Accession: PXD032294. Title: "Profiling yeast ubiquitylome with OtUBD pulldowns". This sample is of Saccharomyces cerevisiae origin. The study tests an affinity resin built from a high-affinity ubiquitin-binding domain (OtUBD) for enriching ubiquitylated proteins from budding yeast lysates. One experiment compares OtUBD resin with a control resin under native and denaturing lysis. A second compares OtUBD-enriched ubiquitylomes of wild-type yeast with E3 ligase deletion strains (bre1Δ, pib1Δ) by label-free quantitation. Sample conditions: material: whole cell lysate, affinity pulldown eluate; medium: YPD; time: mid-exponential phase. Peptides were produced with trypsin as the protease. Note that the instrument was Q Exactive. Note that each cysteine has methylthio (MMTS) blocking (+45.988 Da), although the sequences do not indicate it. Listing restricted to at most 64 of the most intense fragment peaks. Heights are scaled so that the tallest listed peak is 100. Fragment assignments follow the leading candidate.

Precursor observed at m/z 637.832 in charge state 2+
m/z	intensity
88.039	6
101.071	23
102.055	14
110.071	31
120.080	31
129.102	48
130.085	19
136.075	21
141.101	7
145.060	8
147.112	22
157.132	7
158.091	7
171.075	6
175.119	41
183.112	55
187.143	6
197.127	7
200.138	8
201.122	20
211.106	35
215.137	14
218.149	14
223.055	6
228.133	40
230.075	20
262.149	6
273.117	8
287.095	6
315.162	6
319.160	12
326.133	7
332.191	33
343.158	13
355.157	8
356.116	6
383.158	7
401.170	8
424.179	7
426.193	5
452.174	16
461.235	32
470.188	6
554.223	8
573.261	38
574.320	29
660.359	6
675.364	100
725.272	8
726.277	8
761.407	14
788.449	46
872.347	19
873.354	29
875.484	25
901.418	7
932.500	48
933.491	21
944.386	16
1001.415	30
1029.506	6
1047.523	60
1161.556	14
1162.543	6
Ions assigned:
88.039: imm(D)
102.055: imm(E)
129.102: y1-H2O
130.085: y1-NH3
145.060: internal-GS
147.112: y1
187.143: internal-IT-CO
197.127: internal-IT-H2O
200.138: a2
201.122: y2-NH3
211.106: b2-NH3
215.137: internal-IT
218.149: y2
228.133: b2
230.075: internal-ND
287.095: internal-NDG
315.162: a3
326.133: b3-NH3
332.191: y3
343.158: b3
383.158: b4-NH3
461.235: y4
470.188: b5-NH3
574.320: y5
675.364: y6
788.449: y7
875.484: y8
932.500: y9
1029.506: y10-H2O
1047.523: y10
1161.556: y11
Best match: LNDGSITLENAK, probability 99%
PTMs: none; Elemental formula: C53H91N15O21; Explained intensity: 58%; From protein: Fe-S cluster assembly protein DRE2 (DRE2, P36152); Protein positions: 45-56; Protein's organism: Saccharomyces cerevisiae